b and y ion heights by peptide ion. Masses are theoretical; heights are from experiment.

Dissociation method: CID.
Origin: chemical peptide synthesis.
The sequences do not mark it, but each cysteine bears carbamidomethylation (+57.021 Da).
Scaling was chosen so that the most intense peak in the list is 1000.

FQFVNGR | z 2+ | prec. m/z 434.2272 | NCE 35
232.1404 | 10 "y2"
276.1343 | 530 "b2"
346.1833 | 70 "y3"
360.6930 | 30 "y6²⁺"
423.2027 | 90 "b3"
445.2518 | 160 "y4"
522.2711 | 30 "b4"
592.3202 | 1000 "y5"

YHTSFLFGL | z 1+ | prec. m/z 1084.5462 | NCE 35
336.1918 | 20 "y3"
402.1772 | 40 "b3"
449.2758 | 30 "y4"
489.2092 | 20 "b4"
596.3442 | 70 "y5"
636.2776 | 150 "b5"
683.3763 | 10 "y6"
749.3617 | 540 "b6"
784.4240 | 40 "y7"
896.4301 | 1000 "b7"
921.4828 | 40 "y8"
953.4516 | 440 "b8"

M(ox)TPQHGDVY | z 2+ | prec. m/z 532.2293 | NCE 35
182.0812 | 330 "y1"
249.0903 | 273 "b2"
281.1496 | 170 "y2"
392.1581 | 148 "b7²⁺"
396.1765 | 34 "y3"
408.1878 | 57 "y7²⁺"
441.6924 | 875 "b8²⁺"
453.1980 | 34 "y4"
474.2017 | 68 "b4"
590.2569 | 80 "y5"
611.2606 | 68 "b5"
668.2820 | 23 "b6"
783.3090 | 364 "b7"
815.3682 | 920 "y7"
882.3774 | 1000 "b8"
916.4159 | 11 "y8"

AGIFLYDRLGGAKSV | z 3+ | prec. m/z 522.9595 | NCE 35
242.1499 | 60 "b3"
389.2183 | 40 "b4"
394.2429 | 20 "y8²⁺"
451.7563 | 90 "y9²⁺"
461.2718 | 40 "y5"
468.7505 | 40 "b8²⁺"
502.3024 | 110 "b5"
533.2880 | 460 "y10²⁺"
553.8033 | 30 "b10²⁺"
589.8300 | 270 "y11²⁺"
631.3774 | 20 "y7"
663.3643 | 1000 "y12²⁺"
665.3657 | 30 "b6"
719.9062 | 20 "y13²⁺"
725.3961 | 20 "b14²⁺"
748.4170 | 40 "y14²⁺"
936.4938 | 30 "b8"

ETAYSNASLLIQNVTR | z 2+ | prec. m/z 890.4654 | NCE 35
276.1666 | 50 "y2"
375.2350 | 60 "y3"
465.1980 | 30 "b4"
478.7980 | 10 "y8²⁺"
489.2780 | 300 "y4"
552.2300 | 30 "b5"
557.8326 | 30 "y10²⁺"
614.8541 | 10 "y11²⁺"
617.3365 | 1000 "y5"
658.3701 | 20 "y12²⁺"
666.2729 | 40 "b6"
730.4206 | 830 "y6"
737.3101 | 100 "b7"
739.9017 | 130 "y13²⁺"
775.4203 | 160 "y14²⁺"
824.3421 | 140 "b8"
843.5047 | 780 "y7"
937.4261 | 100 "b9"
956.5887 | 310 "y8"
1043.6207 | 460 "y9"
1050.5103 | 260 "b10"
1114.6578 | 200 "y10"
1163.5942 | 320 "b11"
1228.7008 | 190 "y11"
1291.6528 | 140 "b12"
1315.7328 | 280 "y12"
1405.6958 | 20 "b13"
1478.7961 | 50 "y13"
1504.7642 | 110 "b14"
1605.8119 | 60 "b15"

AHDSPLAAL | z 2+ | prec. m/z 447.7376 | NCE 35
132.1019 | 40 "y1"
203.1390 | 110 "y2"
274.1761 | 30 "y3"
346.6718 | 50 "b7²⁺"
382.1903 | 1000 "b8²⁺"
621.2991 | 70 "b6"
692.3362 | 270 "b7"
763.3734 | 370 "b8"

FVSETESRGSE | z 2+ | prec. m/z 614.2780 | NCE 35
235.0925 | 20 "y2"
247.1441 | 290 "b2"
292.1139 | 50 "y3"
334.1761 | 50 "b3"
447.6936 | 20 "y8²⁺"
448.2150 | 60 "y4"
463.2187 | 50 "b4"
468.7247 | 10 "b8²⁺"
491.2096 | 130 "y9²⁺"
497.2354 | 20 "b9²⁺"
535.2471 | 210 "y5"
540.7438 | 150 "y10²⁺"
564.2664 | 70 "b5"
664.2897 | 170 "y6"
693.3090 | 60 "b6"
765.3373 | 280 "y7"
780.3410 | 10 "b7"
894.3799 | 100 "y8"
936.4421 | 150 "b8"
981.4120 | 1000 "y9"
993.4636 | 60 "b9"
1080.4956 | 120 "b10"